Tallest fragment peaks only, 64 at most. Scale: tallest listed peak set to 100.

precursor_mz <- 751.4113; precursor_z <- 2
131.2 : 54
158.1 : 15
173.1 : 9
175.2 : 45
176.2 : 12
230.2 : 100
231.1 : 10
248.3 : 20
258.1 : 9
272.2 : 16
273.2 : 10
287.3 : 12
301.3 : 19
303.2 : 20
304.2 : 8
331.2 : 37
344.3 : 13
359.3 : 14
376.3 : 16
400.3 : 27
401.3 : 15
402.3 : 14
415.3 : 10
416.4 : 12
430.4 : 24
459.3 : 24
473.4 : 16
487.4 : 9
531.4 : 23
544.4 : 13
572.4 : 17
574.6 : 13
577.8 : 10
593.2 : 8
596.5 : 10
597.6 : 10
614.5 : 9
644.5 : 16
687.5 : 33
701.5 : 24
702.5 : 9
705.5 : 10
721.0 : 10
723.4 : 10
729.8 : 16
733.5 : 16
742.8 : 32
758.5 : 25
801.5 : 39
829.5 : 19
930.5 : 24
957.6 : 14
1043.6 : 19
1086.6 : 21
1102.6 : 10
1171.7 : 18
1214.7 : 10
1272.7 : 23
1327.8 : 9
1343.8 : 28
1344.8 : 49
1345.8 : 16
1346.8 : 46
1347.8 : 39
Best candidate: (tmt)-TQLEGAQEQIR
Estimated confidence: confident
Chemical formula: C60[13C]4H109N18[15N]O22; Calculated monoisotopic mass: 1500.8099 Da; Precursor mass error: -1.2 ppm; Cleavages seen: 10 of 10; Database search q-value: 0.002; From protein: EF-hand calcium-binding domain-containing protein 4A (CRACR2B, Q8N4Y2); Observed mass: 1500.808 Da; Residues whose order the peaks leave open: none
Peaks accounted for: y1 175.2, y7 801.5, b1 331.2, prec-H2O 2+ 742.8, b5 758.5, b2 459.3, b4 701.5, y8 930.5, b8 1086.6, a1 303.2, b6 829.5, y9 1043.6, y10 1171.7, b3 572.4, b7 957.6, a3 544.4, y3 416.4, b9 1214.7, b4 isotope 702.5, b10 1327.8

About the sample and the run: Sample species: Homo sapiens. Peptides were produced with trypsin as the protease. Setup: Orbitrap Fusion, HCD. Fragments were measured at unit resolution, so match them within 0.5 m/z.